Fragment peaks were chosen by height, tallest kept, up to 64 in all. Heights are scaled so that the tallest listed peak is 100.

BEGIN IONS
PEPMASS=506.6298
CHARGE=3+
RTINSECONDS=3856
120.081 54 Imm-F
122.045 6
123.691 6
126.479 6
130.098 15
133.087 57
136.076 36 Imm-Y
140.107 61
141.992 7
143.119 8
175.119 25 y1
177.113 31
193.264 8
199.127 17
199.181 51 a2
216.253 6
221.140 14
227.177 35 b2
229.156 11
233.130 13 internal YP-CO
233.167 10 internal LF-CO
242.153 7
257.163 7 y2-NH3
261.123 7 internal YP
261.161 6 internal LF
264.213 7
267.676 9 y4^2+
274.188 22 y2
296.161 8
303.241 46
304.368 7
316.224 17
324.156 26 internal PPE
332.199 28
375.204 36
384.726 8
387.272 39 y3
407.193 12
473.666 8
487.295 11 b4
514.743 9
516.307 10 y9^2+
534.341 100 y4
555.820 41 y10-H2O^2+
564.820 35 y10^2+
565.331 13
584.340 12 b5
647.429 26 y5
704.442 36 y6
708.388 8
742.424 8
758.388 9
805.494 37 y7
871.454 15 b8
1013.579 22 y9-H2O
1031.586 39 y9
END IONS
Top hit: LLYPPETGLFLVR
Probability correct: 0.99
Other possibilities: -
Chemical formula: C74H116N16O18
Calculated mass: 1516.8654 Da
Error: +1.5 ppm
Bond coverage: 11 of 12
Taxon: Homo sapiens
Neutral mass: 1516.868 Da

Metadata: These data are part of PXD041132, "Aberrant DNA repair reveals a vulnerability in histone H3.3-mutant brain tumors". Taxon: Homo sapiens. Sample conditions: strain: U2OS; material: cells (histone gel bands from total extract). Enzyme: trypsin. Tandem mass spectra were obtained on Q Exactive HF by means of HCD fragmentation.